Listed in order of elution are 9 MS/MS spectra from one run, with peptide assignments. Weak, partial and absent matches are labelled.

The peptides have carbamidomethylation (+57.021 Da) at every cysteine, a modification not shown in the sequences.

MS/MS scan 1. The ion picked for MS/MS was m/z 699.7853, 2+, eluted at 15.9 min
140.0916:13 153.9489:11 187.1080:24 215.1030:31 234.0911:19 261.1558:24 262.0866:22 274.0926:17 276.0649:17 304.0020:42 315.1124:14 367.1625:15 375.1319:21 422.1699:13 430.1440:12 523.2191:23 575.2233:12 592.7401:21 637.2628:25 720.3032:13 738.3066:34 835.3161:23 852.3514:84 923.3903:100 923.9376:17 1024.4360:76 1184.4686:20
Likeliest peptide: VDCTANTNTCN(+0.98)K
ID confidence: 95%
Chemical formula: C52H87N17O24S2
Precursor mass error: +0.7 ppm
Bonds covered: 8 of 11
Source protein: Protein disulfide-isomerase A3 (PDIA3, P38657)
Location: 83-94
Order not fixed by the main ion series: V1-D2, C10-K12
Peaks accounted for: 187.1080: a2; 215.1030: b2; 234.0911: internal-CT-CO; 262.0866: internal-CT; 276.0649: internal-DC; 375.1319: b3; 422.1699: y3; 523.2191: y4; 592.7401: y10++; 637.2628: y5; 720.3032: y6-H2O; 738.3066: y6; 852.3514: y7; 923.3903: y8; 1024.4360: y9; 1184.4686: y10

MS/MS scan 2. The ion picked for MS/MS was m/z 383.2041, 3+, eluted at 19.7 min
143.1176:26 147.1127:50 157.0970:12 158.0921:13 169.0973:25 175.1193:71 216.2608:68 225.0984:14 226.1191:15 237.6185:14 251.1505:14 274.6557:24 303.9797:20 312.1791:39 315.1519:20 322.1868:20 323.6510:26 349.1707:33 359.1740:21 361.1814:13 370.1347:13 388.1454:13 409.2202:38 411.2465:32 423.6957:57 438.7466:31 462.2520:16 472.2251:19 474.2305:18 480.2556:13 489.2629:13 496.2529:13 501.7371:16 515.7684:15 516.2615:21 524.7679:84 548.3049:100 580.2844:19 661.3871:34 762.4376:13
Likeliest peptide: VGN(+0.98)NTIHVHR
ID confidence: 90%
Runners-up: VGNN(+0.98)TIHVHR, 5%
Localization is not certain.
Chemical formula: C48H78N18O15
Precursor mass error: +0.9 ppm
Bonds covered: 9 of 9
Source protein: Dickkopf-related protein 3 (DKK3, F6PSM0)
Location: 213-222
Order not fixed by the main ion series: none
Peaks accounted for for the leading candidate: 157.0970: b2; 158.0921: y1-NH3; 175.1193: y1; 251.1505: internal-IH; 274.6557: y4++; 312.1791: y2; 388.1454: internal-GN(+0.98)NT; 411.2465: y3; 438.7466: y7++; 496.2529: y8++; 515.7684: y9-H2O++; 524.7679: y9++; 548.3049: y4; 661.3871: y5; 762.4376: y6

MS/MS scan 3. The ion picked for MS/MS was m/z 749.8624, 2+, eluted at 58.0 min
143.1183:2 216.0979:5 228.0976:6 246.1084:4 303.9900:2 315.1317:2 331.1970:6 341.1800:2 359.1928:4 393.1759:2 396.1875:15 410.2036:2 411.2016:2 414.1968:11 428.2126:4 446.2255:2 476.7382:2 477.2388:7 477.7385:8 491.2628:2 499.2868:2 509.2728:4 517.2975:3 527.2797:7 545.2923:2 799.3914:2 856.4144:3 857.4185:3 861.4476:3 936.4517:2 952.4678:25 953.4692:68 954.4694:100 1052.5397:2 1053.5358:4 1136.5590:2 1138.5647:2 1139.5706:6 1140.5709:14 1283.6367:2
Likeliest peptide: SQFTSSPIDQFNK
ID confidence: 45%
Peaks accounted for: 216.0979: b2; 861.4476: y7; 1136.5590: y10; 1283.6367: y11

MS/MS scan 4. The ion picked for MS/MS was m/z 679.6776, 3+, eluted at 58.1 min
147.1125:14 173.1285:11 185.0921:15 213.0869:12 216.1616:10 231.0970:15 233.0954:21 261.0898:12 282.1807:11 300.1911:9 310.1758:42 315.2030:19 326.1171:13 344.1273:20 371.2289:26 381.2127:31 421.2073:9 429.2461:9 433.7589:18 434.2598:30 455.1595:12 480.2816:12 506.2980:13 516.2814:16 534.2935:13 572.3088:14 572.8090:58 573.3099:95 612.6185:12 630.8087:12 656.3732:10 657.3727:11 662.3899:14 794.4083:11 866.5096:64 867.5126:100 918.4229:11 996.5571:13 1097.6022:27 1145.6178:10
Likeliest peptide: ELHHLQEQNLSNAFLDK via the M+1 peak
ID confidence: 50%
Peaks accounted for: 147.1125: y1; 630.8087: y11-H2O++; 794.4083: y7

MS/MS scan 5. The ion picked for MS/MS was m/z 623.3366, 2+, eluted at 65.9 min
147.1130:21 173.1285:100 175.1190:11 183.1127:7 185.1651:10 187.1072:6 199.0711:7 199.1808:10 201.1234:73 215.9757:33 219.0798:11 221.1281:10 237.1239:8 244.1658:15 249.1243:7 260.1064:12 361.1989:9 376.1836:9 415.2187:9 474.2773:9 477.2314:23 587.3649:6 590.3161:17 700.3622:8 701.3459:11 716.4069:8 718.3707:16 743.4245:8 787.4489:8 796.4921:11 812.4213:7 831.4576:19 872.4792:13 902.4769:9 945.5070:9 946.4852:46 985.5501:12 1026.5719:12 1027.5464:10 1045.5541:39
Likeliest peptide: SLVDLQLTNN(+0.98)K
ID confidence: 80%
Runners-up: SLVDLQLTN(+0.98)NK, 20%
Localization is not certain.
Source protein: Lumican (LUM, Q05443)
Location: 142-152
Peaks accounted for for the leading candidate: 147.1130: y1; 173.1285: a2; 183.1127: b2-H2O; 201.1234: b2; 376.1836: y3; 415.2187: b4; 477.2314: y4; 590.3161: y5; 700.3622: y6-H2O; 701.3459: y6-NH3; 718.3707: y6; 831.4576: y7; 946.4852: y8; 1027.5464: y9-H2O; 1045.5541: y9

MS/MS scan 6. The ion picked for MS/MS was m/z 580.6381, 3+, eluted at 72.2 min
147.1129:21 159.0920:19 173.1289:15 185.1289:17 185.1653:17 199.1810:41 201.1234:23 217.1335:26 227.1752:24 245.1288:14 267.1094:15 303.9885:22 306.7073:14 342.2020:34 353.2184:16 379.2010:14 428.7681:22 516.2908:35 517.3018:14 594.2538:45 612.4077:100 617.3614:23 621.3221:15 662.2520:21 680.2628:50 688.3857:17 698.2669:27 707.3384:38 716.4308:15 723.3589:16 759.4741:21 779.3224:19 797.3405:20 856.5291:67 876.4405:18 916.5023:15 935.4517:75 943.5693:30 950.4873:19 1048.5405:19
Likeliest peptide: EHGGETSVSPFPGVVLK
ID confidence: 90%
Chemical formula: C78H122N20O25
Precursor mass error: +2.0 ppm
Bonds covered: 7 of 16
Source protein: FYN-binding protein 1 (FYB1, A0AAA9SAB5)
Location: 311-327
Order not fixed by the main ion series: E1-H2, G3-S7, P12-L16
Peaks accounted for: 147.1129: y1; 267.1094: b2; 306.7073: y6++; 353.2184: internal-PGVV; 428.7681: y8++; 612.4077: y6; 680.2628: b7-H2O; 698.2669: b7; 759.4741: y7; 797.3405: b8; 856.5291: y8; 943.5693: y9

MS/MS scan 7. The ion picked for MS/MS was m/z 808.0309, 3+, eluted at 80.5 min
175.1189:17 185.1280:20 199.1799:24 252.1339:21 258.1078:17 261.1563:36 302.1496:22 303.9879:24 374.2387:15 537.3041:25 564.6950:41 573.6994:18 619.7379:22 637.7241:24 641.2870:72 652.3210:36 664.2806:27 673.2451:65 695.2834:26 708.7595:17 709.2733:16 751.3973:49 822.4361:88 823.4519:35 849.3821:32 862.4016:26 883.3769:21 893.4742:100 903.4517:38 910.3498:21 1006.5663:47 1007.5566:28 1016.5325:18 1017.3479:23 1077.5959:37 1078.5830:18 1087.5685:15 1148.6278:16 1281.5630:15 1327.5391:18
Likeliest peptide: EP(+15.99)ACDDPDTEQAALAAVDYINK
ID confidence: 40%
Runners-up: EPACDDP(+15.99)DTEQAALAAVDYINK, 30%
Localization is not certain.
Peaks accounted for for the leading candidate: 261.1563: y2; 374.2387: y3; 537.3041: y4; 751.3973: y6; 822.4361: y7; 893.4742: y8; 1006.5663: y9; 1017.3479: b9; 1077.5959: y10; 1148.6278: y11

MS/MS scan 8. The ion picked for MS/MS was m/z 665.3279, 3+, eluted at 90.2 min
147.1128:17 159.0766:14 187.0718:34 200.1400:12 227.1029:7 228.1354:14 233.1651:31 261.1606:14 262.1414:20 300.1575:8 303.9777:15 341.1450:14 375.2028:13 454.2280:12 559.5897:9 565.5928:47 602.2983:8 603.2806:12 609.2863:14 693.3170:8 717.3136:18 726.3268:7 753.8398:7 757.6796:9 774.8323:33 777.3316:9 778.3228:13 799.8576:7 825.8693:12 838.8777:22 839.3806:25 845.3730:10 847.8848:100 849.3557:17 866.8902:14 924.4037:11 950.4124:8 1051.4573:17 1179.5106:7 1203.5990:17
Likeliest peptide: no confident match

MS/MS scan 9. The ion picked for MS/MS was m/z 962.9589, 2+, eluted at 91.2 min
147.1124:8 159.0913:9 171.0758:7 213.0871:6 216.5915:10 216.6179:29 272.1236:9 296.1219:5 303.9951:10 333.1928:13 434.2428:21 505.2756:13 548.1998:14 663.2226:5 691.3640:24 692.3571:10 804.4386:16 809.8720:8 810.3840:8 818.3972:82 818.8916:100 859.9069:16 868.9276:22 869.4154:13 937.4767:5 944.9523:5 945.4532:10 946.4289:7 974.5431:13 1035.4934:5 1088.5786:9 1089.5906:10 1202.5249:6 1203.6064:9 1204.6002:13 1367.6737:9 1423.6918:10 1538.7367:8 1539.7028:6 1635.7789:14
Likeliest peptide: TSTPNGYDN(+0.98)GIIWATWK
ID confidence: 80%
Runners-up: TSTPN(+0.98)GYDNGIIWATWK, 15%
Localization is not certain.
Source protein: Fibrinogen gamma-B chain (FGG, P12799)
Location: 382-398
Peaks accounted for for the leading candidate: 147.1124: y1; 159.0913: Imm-W; 171.0758: b2-H2O; 272.1236: b3-H2O; 333.1928: y2; 434.2428: y3; 505.2756: y4; 691.3640: y5; 804.4386: y6; 809.8720: y14-NH3++; 818.3972: y14++; 818.8916: y14++ isotope; 859.9069: y15-H2O++; 868.9276: y15++; 974.5431: y8; 1089.5906: y9; 1204.6002: y10; 1367.6737: y11; 1538.7367: y13; 1635.7789: y14

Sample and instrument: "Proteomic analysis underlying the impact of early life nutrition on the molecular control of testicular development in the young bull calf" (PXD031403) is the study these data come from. The sample was obtained from Bos taurus. Testis tissue homogenized, digested with PreOmics iST kit; label-free DDA on Q Exactive HF-X with M-Class UPLC, C18 column, 85 min gradient. Experimental condition: material: testes parenchyma. Protein cleavage by trypsin. Fragmentation mode: HCD.